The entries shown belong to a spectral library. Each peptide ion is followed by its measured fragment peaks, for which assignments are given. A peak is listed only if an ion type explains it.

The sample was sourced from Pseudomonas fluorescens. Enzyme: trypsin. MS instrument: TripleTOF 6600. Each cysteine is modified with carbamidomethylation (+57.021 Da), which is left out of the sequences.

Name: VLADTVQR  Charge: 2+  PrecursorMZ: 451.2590
86.10:2 [immonium L/I]
185.17:8 [a2]
213.16:8 [b2]
503.29:5 [y4]
618.32:9 [y5]
689.36:86 [y6]
802.45:10 [y7]
901.51:100 [precursor]
ID confidence: 0.98

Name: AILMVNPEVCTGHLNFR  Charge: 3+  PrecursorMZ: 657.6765
86.10:31 [immonium L/I]
157.14:12 [a2]
185.13:11 [b2]
298.21:13 [b3]
686.37:18 [y5]
722.35:36 [y12++]
743.40:9 [y6]
844.44:100 [y7]
1004.48:22 [y8]
1103.54:13 [y9]
1329.63:47 [y11]
1542.77:28 [y13]
1673.80:30 [y14]
1786.88:40 [y15]
ID confidence: 0.85
Not ruled out: ALLMVNPEVCTGHLNFR - 0.05

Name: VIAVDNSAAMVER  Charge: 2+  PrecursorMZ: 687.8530
86.10:10 [immonium L/I]
185.17:17 [a2]
213.16:14 [b2]
284.20:13 [b3]
534.27:4 [y4]
605.31:9 [y5]
676.34:16 [y6]
763.37:8 [y7]
877.42:13 [y8]
975.43:4 [y9-NH3]
992.45:74 [y9]
1091.51:34 [y10]
1162.55:100 [y11]
ID confidence: 0.99

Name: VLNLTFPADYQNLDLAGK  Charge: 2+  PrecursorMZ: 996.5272
213.16:2 [b2]
228.13:3 [int(LN)]
327.20:7 [b3]
412.29:2 [a4]
440.28:2 [b4]
503.28:2 [y5]
523.32:5 [b5-H2O]
541.33:7 [b5]
616.37:2 [y6]
652.83:1 [y12++]
670.39:10 [b6-H2O]
688.40:10 [b6]
689.29:2 [int(PADYQN)]
730.41:4 [y7]
858.47:2 [y8]
1021.54:6 [y9]
1136.56:4 [y10]
1207.60:4 [y11]
1287.64:2 [y12-NH3]
1304.65:100 [y12]
1451.72:34 [y13]
1552.77:21 [y14]
1992.04:22 [precursor]
ID confidence: 0.99